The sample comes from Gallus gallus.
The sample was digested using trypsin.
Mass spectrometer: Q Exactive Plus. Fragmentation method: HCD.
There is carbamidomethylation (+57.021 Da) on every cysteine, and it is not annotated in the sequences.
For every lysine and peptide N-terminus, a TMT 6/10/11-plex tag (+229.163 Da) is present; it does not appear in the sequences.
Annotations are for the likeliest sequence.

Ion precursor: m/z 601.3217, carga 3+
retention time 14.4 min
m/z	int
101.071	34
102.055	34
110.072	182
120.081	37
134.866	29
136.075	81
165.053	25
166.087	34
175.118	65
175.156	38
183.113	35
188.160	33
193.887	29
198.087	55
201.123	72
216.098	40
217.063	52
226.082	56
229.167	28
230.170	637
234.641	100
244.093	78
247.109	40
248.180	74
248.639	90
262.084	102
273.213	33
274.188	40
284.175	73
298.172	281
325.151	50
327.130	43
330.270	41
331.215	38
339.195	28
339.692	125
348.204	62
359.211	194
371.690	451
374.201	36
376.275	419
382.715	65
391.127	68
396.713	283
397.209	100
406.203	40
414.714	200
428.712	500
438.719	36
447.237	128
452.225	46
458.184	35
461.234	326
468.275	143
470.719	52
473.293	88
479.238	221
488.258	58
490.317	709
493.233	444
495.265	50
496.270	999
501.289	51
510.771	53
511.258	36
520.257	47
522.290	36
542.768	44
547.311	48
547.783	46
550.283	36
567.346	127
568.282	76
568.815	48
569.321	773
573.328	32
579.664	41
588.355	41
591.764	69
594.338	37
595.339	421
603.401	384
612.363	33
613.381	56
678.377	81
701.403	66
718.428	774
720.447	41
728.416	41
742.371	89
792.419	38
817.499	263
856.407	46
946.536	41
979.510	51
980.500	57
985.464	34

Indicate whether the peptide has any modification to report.
Yes, it has oxidation on M4.

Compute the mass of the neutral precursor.
The neutral mass is 1800.943 Da, from (m/z − 1.00728) × 3.

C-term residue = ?
Lysine, K.

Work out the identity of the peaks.
376.275 is y1 | 490.317 is y2 | 603.401 is y3 | 718.428 is y4 | 817.499 is y5 | 946.536 is y6 | 359.211 is b1 | 496.270 is b2 | 248.639 is b2^2 | 595.339 is b3 | 298.172 is b3^2 | 742.371 is b4 | 371.690 is b4^2 | 428.712 is b5^2 | 985.464 is b6 | 493.233 is b6^2 | 542.768 is b7^2 | 473.293 is y2-17 | 701.403 is y4-17 | 678.377 is b4-64 | 792.419 is b5-64 | 591.764 is b8-17^2 | 331.215 is a1 | 468.275 is a2 | 567.346 is a3 | 216.098 is NE-28 internal | 226.082 is NE-18 internal | 244.093 is NE internal | 247.109 is VM(ox) internal | 262.084 is M(ox)N internal | 391.127 is M(ox)NE internal | 458.184 is NEVD internal | 102.055 is Imm-E | 110.072 is Imm-H | 230.170 is intact tag

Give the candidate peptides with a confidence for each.
EHVM(ox)NEVDINK [firm]

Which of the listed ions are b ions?
b1, b2, b3, b4, b5, b6 and b7.

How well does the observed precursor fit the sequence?
The calculated m/z is 601.3221, so the error is -0.7 ppm.